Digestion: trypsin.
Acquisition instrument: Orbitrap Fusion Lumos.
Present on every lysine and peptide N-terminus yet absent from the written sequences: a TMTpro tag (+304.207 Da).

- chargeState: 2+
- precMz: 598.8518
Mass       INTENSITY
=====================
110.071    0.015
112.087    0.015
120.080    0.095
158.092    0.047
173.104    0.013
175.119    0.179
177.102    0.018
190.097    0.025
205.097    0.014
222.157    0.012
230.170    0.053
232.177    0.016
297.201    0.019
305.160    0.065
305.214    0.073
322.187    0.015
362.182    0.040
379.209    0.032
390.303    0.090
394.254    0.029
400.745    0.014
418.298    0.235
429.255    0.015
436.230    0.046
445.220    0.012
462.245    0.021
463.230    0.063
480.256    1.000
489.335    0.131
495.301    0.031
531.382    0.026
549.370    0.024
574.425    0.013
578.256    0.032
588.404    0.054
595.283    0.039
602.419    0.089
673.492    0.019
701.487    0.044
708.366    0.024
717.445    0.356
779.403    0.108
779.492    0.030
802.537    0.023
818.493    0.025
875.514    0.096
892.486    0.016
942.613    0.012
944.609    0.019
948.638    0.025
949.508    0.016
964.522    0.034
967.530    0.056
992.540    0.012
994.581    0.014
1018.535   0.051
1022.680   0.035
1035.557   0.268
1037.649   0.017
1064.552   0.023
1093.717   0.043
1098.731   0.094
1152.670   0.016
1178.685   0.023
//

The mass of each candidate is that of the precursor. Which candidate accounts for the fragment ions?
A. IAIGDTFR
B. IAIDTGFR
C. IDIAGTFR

Result: B, IAIDTGFR.

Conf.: 0.99
Annotated peaks: 112.087 Imm-R-NH3; 120.080 Imm-F; 158.092 y1-NH3; 175.119 y1; 177.102 int(GF-CO); 205.097 int(GF); 305.160 y2-NH3; 305.214 cleaved tag; 322.187 y2; 362.182 y3-NH3; 379.209 y3; 390.303 a1; 418.298 b1; 462.245 y4-H2O; 463.230 y4-NH3; 480.256 y4; 489.335 b2; 574.425 a3; 578.256 y5-NH3; 595.283 y5; 602.419 b3; 708.366 y6; 717.445 b4; 779.403 y7; 818.493 b5; 875.514 b6